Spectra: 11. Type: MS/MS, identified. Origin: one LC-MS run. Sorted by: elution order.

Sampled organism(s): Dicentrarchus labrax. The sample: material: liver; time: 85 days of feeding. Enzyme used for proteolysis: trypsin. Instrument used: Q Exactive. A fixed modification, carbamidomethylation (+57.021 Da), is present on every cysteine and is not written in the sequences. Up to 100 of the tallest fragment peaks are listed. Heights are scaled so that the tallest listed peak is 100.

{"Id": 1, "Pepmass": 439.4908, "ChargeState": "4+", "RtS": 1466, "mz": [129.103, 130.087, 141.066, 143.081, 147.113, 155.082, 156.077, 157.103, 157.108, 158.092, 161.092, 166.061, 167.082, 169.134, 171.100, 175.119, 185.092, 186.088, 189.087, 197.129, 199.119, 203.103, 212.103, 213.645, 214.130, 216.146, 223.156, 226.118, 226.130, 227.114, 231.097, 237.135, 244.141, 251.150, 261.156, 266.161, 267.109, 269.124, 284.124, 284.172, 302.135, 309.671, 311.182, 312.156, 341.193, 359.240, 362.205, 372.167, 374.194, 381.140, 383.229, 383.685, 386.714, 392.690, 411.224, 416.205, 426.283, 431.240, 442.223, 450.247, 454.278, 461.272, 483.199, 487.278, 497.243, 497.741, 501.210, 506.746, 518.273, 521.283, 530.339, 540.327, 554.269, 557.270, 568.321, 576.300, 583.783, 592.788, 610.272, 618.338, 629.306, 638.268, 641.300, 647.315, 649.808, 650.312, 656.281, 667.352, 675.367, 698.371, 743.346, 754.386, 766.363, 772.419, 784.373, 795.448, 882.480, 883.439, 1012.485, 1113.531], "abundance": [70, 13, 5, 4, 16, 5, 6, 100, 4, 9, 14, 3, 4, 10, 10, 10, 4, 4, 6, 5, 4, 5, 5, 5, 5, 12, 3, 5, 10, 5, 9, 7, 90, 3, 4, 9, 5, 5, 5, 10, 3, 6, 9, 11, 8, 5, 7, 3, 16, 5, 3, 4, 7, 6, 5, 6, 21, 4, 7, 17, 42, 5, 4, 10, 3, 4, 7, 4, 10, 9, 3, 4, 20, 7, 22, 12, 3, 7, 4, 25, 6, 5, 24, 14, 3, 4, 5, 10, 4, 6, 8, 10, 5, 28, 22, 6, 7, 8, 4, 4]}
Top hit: TSGGRPADLKPVDVTNK - strong
Fragment annotation: {"129.103": "y1-H2O", "130.087": "y1-NH3", "147.113": "y1", "161.092": "a2", "189.087": "b2", "261.156": "y2", "362.205": "y3", "386.714": "y7++", "461.272": "y4", "576.300": "y5", "675.367": "y6", "772.419": "y7"}

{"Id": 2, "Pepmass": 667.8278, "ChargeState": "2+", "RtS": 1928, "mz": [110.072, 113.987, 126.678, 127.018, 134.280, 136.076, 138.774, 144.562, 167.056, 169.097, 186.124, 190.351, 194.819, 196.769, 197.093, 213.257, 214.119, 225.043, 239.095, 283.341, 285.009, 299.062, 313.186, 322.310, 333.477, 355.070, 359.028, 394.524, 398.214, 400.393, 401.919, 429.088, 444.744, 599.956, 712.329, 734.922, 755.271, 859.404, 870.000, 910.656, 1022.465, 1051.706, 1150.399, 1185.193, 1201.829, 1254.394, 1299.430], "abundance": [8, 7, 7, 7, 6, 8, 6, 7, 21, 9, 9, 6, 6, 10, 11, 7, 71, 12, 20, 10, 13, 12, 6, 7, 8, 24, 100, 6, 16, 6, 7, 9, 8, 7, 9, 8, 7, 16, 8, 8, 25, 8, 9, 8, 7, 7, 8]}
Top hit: VNVYFNEAHGGK - strong
Fragment annotation: {"110.072": "immonium H", "136.076": "immonium Y", "186.124": "a2", "197.093": "b2-NH3", "214.119": "b2", "313.186": "b3", "398.214": "y4", "712.329": "y7", "859.404": "y8", "1022.465": "y9"}

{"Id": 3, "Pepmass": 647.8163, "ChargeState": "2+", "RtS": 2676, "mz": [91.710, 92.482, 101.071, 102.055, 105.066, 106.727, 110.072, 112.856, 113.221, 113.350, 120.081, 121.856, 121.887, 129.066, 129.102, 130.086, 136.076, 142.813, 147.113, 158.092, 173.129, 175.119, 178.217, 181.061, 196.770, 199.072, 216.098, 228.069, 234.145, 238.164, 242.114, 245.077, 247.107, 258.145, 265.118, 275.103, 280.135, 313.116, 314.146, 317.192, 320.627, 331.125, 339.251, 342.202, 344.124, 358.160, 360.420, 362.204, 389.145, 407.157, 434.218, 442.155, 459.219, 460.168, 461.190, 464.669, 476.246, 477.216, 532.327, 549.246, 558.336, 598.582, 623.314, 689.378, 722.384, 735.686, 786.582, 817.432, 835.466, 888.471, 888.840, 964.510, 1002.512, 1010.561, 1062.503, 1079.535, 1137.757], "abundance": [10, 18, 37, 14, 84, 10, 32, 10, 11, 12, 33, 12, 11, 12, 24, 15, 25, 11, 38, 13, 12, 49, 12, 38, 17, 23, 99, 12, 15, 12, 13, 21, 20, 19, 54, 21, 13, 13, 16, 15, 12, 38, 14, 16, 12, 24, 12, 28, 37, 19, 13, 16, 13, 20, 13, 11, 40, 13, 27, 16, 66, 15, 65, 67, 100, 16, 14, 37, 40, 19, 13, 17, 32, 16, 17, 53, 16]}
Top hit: SQDEIVFNSQK - very strong
Fragment annotation: {"101.071": "immonium Q", "102.055": "immonium E", "120.081": "immonium F", "129.102": "y1-H2O", "130.086": "y1-NH3", "147.113": "y1", "199.072": "b2-NH3", "216.098": "b2", "258.145": "y2-NH3", "313.116": "b3-H2O", "331.125": "b3", "342.202": "int EIV", "358.160": "int DEI", "362.204": "y3", "442.155": "b4-H2O", "459.219": "y4-NH3", "460.168": "b4", "476.246": "y4", "623.314": "y5", "722.384": "y6", "835.466": "y7", "964.510": "y8", "1062.503": "y9-NH3", "1079.535": "y9"}

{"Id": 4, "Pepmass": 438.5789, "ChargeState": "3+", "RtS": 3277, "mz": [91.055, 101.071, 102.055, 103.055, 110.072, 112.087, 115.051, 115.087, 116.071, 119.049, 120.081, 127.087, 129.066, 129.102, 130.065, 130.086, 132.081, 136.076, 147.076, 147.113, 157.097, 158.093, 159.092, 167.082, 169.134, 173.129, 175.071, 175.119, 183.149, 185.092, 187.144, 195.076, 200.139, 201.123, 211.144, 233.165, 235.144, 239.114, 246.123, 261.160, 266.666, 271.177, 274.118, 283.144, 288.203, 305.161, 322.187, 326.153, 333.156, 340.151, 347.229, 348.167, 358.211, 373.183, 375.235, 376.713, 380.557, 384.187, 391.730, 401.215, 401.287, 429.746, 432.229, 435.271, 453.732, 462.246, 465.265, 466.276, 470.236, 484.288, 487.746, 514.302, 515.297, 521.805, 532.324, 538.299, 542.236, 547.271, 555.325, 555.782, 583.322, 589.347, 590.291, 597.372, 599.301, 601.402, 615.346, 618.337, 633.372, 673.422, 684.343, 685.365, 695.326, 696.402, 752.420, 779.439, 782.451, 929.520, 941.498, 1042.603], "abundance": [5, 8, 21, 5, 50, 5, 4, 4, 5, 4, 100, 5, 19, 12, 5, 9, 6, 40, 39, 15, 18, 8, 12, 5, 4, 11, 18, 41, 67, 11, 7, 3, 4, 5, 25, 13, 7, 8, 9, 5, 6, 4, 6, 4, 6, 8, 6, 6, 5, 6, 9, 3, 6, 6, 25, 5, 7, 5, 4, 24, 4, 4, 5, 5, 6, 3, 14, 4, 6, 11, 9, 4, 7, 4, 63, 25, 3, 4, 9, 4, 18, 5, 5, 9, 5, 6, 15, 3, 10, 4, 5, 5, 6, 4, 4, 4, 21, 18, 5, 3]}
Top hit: SSPLFGQLHTVK - very strong
Fragment annotation: {"101.071": "immonium Q", "110.072": "immonium H", "120.081": "immonium F", "129.102": "y1-H2O", "130.086": "y1-NH3", "147.076": "a2", "147.113": "y1", "175.071": "b2", "333.156": "int FGQ", "347.229": "y3", "358.211": "int PLF", "380.557": "y10+++", "391.730": "y7++", "465.265": "y8++", "466.276": "y4-H2O", "484.288": "y4", "521.805": "y9++", "597.372": "y5", "782.451": "y7", "929.520": "y8", "1042.603": "y9"}

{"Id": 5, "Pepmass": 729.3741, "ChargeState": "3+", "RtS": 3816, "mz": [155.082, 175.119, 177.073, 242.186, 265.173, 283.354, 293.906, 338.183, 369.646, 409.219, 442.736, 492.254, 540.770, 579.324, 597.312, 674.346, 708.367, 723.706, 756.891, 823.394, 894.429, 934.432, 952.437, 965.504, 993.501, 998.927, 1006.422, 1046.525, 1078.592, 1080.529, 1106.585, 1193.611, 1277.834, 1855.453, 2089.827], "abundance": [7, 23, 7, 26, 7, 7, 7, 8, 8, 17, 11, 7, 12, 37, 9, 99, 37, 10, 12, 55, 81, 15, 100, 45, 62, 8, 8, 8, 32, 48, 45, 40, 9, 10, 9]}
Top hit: RTISTDYGVLKEDEGIAYR - very strong
Fragment annotation: {"175.119": "y1", "242.186": "int LK", "338.183": "y2", "409.219": "y3", "540.770": "y9++", "579.324": "y5", "597.312": "y10++", "674.346": "b6", "708.367": "y6", "723.706": "p-NH3+++", "756.891": "y13++", "823.394": "y7", "894.429": "b8", "934.432": "y8-H2O", "952.437": "y8", "965.504": "a9", "993.501": "b9", "1078.592": "a10", "1080.529": "y9", "1106.585": "b10", "1193.611": "y10"}

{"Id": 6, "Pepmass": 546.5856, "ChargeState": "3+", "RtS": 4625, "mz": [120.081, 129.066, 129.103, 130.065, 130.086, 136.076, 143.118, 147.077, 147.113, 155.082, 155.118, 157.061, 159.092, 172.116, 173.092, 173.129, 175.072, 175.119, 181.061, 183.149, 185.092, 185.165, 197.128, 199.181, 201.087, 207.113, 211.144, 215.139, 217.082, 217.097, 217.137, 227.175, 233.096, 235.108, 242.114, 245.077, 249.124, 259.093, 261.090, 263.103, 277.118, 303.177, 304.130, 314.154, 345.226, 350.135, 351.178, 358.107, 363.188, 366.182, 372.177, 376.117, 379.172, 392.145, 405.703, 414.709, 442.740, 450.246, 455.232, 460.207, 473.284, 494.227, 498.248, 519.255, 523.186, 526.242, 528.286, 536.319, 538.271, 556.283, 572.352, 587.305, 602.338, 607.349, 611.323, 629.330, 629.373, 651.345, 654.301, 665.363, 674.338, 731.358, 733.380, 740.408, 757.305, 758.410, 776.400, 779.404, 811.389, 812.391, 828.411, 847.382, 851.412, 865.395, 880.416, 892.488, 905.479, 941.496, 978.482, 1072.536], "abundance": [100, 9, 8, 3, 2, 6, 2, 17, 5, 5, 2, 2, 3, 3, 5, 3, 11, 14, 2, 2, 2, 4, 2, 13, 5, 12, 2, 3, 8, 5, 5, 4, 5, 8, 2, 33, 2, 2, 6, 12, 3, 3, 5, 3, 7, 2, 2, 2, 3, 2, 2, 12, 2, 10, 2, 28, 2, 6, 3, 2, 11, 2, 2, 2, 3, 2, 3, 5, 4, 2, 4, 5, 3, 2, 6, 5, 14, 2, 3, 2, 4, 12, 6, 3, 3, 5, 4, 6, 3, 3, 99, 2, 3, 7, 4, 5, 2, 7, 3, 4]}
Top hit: SSFDEMLPGSHFQR - very strong
Fragment annotation: {"120.081": "immonium F", "147.077": "a2", "155.082": "int PG", "157.061": "b2-H2O", "175.072": "b2", "175.119": "y1", "183.149": "int LP-CO", "207.113": "int SF-CO", "211.144": "int LP", "217.082": "int DE-CO", "217.097": "int SF-H2O", "233.096": "int EM-CO", "235.108": "int SF", "242.114": "int PGS", "245.077": "int DE", "261.090": "int EM", "263.103": "int FD", "303.177": "y2", "304.130": "b3-H2O", "350.135": "int SFD", "358.107": "int DEM-H2O", "366.182": "y6++", "376.117": "int DEM", "379.172": "int PGSH", "392.145": "int FDE", "405.703": "y7-H2O++", "414.709": "y7++", "450.246": "y3", "523.186": "int FDEM", "526.242": "int PGSHF", "587.305": "y4", "654.301": "int PGSHFQ", "674.338": "y5", "731.358": "y6", "811.389": "y7-NH3", "828.411": "y7", "941.496": "y8", "1072.536": "y9"}
Looks chimeric with: AELNEFLTR [z=2] - b2 201.087, y4 536.319, y5 665.363, y6 779.404, y7 892.488

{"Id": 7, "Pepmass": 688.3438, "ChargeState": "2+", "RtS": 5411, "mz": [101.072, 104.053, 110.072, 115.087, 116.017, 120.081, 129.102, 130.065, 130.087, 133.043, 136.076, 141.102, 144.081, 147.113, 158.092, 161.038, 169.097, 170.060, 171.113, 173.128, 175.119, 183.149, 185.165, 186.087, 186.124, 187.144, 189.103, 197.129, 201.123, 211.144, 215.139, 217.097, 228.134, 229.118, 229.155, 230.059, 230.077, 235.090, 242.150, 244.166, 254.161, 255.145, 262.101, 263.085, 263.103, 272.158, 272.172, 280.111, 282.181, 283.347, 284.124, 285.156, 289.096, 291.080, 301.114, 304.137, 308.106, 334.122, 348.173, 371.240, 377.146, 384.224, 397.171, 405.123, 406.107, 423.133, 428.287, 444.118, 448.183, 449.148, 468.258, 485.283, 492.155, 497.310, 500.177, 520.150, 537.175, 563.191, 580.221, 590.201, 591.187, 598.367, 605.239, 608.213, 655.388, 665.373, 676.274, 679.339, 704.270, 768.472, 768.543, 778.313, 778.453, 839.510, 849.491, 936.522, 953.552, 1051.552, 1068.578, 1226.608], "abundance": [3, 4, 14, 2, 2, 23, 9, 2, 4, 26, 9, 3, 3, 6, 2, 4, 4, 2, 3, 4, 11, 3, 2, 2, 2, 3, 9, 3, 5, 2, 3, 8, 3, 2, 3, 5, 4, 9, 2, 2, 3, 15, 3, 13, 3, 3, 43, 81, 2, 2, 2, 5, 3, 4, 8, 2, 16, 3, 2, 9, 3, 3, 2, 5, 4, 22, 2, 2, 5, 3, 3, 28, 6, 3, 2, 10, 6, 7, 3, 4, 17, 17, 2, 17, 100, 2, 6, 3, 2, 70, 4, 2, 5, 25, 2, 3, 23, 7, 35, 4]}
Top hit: CFDNALGINVPR - very strong
Fragment annotation: {"120.081": "immonium F", "133.043": "a1", "158.092": "y1-NH3", "171.113": "int LG", "175.119": "y1", "186.087": "int NA", "197.129": "int VP", "228.134": "int IN", "230.077": "int DN", "242.150": "int ALG", "254.161": "y2-H2O", "255.145": "y2-NH3", "263.103": "int FD", "272.172": "y2", "280.111": "a2", "285.156": "int GIN", "301.114": "int DNA", "308.106": "b2", "371.240": "y3", "377.146": "int FDN", "384.224": "int GINV", "405.123": "b3-H2O", "423.133": "b3", "448.183": "int FDNA", "468.258": "y4-NH3", "485.283": "y4", "520.150": "b4-NH3", "537.175": "b4", "580.221": "a5", "590.201": "b5-H2O", "591.187": "b5-NH3", "598.367": "y5", "608.213": "b5", "655.388": "y6", "679.339": "p-H2O++", "704.270": "b6-NH3", "768.472": "y7", "778.313": "b7", "839.510": "y8", "936.522": "y9-NH3", "953.552": "y9", "1051.552": "y10-NH3", "1068.578": "y10"}

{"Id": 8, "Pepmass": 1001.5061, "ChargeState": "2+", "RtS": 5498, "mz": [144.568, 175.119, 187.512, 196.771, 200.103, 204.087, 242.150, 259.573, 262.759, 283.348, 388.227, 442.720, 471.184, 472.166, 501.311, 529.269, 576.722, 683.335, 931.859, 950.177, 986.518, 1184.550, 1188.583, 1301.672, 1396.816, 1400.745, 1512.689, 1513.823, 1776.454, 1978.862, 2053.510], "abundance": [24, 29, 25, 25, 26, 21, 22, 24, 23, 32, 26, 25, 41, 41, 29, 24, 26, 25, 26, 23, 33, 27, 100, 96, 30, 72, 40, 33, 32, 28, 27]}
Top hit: QTGSDIVLSDEQVELVNR - strong
Fragment annotation: {"175.119": "y1", "388.227": "y3", "471.184": "b5-H2O", "472.166": "b5-NH3", "501.311": "y4", "683.335": "b7-H2O", "986.518": "y8", "1188.583": "y10", "1301.672": "y11", "1400.745": "y12", "1513.823": "y13"}

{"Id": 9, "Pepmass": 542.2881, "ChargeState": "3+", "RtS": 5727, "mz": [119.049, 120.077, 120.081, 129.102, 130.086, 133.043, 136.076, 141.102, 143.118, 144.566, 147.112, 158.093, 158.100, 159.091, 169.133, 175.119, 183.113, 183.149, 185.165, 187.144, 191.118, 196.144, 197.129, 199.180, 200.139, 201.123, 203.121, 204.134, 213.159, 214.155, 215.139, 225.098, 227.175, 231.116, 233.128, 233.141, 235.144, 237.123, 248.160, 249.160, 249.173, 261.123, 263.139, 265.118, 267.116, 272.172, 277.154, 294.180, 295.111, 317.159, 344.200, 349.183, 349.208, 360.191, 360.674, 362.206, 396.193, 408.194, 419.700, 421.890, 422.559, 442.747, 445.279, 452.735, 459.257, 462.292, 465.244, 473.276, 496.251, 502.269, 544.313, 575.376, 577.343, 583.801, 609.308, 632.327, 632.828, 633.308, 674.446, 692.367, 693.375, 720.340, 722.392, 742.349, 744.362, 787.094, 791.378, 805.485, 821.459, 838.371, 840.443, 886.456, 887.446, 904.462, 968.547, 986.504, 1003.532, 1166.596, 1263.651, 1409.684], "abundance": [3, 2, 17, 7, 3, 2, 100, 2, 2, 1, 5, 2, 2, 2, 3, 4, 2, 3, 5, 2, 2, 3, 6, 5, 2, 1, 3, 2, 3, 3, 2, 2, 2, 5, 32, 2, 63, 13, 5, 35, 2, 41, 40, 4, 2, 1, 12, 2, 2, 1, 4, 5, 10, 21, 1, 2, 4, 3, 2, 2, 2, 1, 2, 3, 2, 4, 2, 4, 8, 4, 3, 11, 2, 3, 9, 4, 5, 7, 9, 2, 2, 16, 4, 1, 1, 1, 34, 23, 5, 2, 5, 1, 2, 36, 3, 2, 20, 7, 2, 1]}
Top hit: VYVPYVIASHFSSR - very strong
Fragment annotation: {"120.081": "immonium F", "136.076": "immonium Y", "158.093": "y1-NH3", "169.133": "int VP-CO", "175.119": "y1", "185.165": "int VI-CO", "197.129": "int VP", "213.159": "int VI", "225.098": "int SH", "233.128": "int PY-CO", "235.144": "a2", "261.123": "int PY", "263.139": "b2", "317.159": "y5++", "344.200": "b3-H2O", "349.183": "y3", "360.191": "int YVP", "360.674": "y6++", "362.206": "b3", "396.193": "y7++", "421.890": "y11+++", "452.735": "y8++", "459.257": "b4", "473.276": "int PYVI", "496.251": "y4", "502.269": "y9++", "544.313": "int PYVIA", "583.801": "y10++", "632.327": "y11++", "632.828": "y11++ M+1", "633.308": "y5", "720.340": "y6", "791.378": "y7", "886.456": "y8-H2O", "904.462": "y8", "986.504": "y9-NH3", "1003.532": "y9", "1166.596": "y10", "1263.651": "y11"}

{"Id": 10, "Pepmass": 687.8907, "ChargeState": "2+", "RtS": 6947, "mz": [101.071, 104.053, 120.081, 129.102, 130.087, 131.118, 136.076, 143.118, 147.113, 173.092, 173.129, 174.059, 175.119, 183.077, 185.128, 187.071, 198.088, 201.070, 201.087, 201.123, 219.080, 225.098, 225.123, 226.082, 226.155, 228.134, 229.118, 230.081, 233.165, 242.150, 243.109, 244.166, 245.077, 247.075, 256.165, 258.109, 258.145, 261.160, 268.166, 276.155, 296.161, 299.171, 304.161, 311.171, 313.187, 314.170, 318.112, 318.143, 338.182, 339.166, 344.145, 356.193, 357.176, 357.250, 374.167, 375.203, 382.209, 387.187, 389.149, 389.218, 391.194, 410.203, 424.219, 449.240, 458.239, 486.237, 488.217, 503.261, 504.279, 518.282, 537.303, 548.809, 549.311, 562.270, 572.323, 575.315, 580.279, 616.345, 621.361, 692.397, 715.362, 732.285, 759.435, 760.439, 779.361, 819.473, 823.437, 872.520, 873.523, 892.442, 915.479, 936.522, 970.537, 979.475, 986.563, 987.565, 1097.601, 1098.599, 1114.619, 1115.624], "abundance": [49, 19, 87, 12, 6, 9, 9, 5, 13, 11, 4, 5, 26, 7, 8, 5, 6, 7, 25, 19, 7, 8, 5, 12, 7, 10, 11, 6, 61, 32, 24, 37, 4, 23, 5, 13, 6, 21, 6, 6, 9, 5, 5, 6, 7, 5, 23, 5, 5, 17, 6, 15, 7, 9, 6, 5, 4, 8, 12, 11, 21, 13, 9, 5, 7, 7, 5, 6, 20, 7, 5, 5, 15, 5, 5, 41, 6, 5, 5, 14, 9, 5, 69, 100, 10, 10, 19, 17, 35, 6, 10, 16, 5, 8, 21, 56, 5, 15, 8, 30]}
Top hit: FLQNLALALSER - very strong
Fragment annotation: {"101.071": "immonium Q", "120.081": "immonium F", "175.119": "y1", "233.165": "a2", "256.165": "int ALA", "261.160": "b2", "299.171": "int NLA", "304.161": "y2", "356.193": "int LQN", "374.167": "y3-NH3", "389.218": "b3", "391.194": "y3", "486.237": "b4-NH3", "503.261": "b4", "504.279": "y4", "548.809": "y10-H2O++", "575.315": "y5", "616.345": "b5", "759.435": "y7", "872.520": "y8", "986.563": "y9", "1097.601": "y10-NH3", "1114.619": "y10"}

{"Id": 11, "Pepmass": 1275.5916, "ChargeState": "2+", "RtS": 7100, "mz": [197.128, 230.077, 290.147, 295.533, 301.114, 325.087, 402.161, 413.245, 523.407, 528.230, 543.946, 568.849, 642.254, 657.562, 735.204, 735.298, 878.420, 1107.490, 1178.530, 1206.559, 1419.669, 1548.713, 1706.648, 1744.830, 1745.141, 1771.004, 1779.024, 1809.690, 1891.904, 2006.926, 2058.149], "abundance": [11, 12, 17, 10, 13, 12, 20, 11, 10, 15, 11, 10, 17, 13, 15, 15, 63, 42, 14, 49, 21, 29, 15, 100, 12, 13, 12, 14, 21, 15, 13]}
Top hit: WATANDFPVENVVNDGSTTLEDR - strong
Fragment annotation: {"197.128": "int PV", "230.077": "int ND", "290.147": "y2", "301.114": "int AND", "402.161": "y3-NH3", "642.254": "b6-NH3", "878.420": "y8", "1107.490": "y10", "1206.559": "y11", "1419.669": "y13", "1548.713": "y14", "1744.830": "y16", "1891.904": "y17", "2006.926": "y18"}